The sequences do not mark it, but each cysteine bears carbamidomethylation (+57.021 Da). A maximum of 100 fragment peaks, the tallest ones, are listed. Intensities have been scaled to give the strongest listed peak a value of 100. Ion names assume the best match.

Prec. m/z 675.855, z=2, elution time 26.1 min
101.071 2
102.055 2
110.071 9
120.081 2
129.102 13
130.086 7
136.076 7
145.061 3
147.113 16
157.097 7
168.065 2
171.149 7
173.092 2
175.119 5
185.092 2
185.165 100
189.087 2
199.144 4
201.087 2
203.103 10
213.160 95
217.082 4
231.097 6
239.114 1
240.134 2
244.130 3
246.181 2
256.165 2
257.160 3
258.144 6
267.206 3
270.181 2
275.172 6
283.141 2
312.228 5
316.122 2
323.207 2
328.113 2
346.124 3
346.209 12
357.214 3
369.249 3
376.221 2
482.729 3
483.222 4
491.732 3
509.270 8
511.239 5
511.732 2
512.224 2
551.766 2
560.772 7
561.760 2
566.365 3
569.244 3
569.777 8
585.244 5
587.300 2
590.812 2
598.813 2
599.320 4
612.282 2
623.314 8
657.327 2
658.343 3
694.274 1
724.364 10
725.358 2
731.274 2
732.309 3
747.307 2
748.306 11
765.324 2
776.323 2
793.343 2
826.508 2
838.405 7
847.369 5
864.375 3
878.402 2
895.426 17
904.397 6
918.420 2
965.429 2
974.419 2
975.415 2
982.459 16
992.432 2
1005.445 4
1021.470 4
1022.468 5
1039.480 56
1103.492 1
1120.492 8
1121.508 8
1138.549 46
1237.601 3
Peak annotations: 101.07 is Imm-Q, 129.10 is y1-H2O+, 130.09 is y1-NH3+, 136.08 is Imm-Y, 145.06 is internal-GS, 147.11 is y1+, 157.10 is internal-VG, 171.15 is internal-VV-CO, 185.17 is a2+, 199.14 is internal-VV, 213.16 is b2+, 244.13 is internal-VGS, 256.17 is internal-VVG, 257.16 is y2-H2O+, 258.14 is y2-NH3+, 275.17 is y2+, 312.23 is b3+, 316.12 is internal-GSGN, 346.21 is y3+, 369.25 is b4+, 482.73 is y9-H2O++, 483.22 is y9-NH3++, 491.73 is y9++, 509.27 is y4+, 511.24 is y10-H2O++, 511.73 is y10-NH3++, 560.77 is y11-H2O++, 569.78 is y11++, 623.31 is y5+, 724.36 is y6+, 838.41 is y7+, 878.40 is y8-NH3+, 895.43 is y8+, 965.43 is y9-NH3+, 982.46 is y9+, 1021.47 is y10-H2O+, 1022.47 is y10-H2O+ 13C, 1039.48 is y10+, 1138.55 is y11+
Interpretation: IVVGSGNTNYAQK
Certainty: near certain, 99%
Modified residues: none; Monoisotopic mass: 1349.6939 Da; Matched intensity: 74%; Backbone bonds with an ion: 11 of 12; Neutral mass: 1349.695 Da

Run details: The sample analysed here came from Homo sapiens. Sample conditions: material: serum antibodies; extract: desmoglein affinity-purified (bound) fraction; method: LC-MS/MS, Q Exactive Plus. Acquired with HCD fragmentation.